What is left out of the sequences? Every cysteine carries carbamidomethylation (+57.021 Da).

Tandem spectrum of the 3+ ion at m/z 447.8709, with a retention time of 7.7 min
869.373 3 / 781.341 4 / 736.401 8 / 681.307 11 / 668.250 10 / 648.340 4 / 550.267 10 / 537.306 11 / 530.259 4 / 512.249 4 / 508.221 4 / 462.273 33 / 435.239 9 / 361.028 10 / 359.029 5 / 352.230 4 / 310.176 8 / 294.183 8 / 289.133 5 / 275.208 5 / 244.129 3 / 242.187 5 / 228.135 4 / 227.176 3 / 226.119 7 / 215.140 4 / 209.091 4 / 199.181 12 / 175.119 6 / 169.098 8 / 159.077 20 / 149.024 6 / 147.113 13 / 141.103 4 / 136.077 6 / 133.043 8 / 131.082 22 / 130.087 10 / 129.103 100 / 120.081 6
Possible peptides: {"DKTGAGMMDCKK": "99%"}
Molecular formula: C52H92N16O19S3; Monoisotopic mass: 1340.5887 Da; Share of listed intensity explained: 45%; Precursor neutral mass: 1340.591 Da
Labelled peaks:
869.373 3 y7+ / 781.341 4 unknown / 736.401 8 unknown / 681.307 11 y5+ / 668.250 10 unknown / 648.340 4 unknown / 550.267 10 y4+ / 537.306 11 unknown / 530.259 4 b6+ / 512.249 4 b6-H2O+ / 508.221 4 unknown / 462.273 33 unknown / 435.239 9 y3+ / 361.028 10 unknown / 359.029 5 unknown / 352.230 4 unknown / 310.176 8 unknown / 294.183 8 unknown / 289.133 5 unknown / 275.208 5 y2+ / 244.129 3 b2+ / 242.187 5 unknown / 228.135 4 unknown / 227.176 3 unknown / 226.119 7 b2-H2O+ / 215.140 4 unknown / 209.091 4 unknown / 199.181 12 unknown / 175.119 6 unknown / 169.098 8 unknown / 159.077 20 unknown / 149.024 6 unknown / 147.113 13 y1+ / 141.103 4 unknown / 136.077 6 unknown / 133.043 8 immonium C(cam) / 131.082 22 unknown / 130.087 10 y1-NH3+ / 129.103 100 y1-H2O+ / 120.081 6 unknown

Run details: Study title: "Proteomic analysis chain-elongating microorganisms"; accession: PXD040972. Sample conditions: organism: Clostridium kluyveri-dominated enrichment culture; material: cell pellet; medium: mineral medium. The protease used was trypsin. For these measurements the instrument was Q Exactive and fragmentation was done by HCD.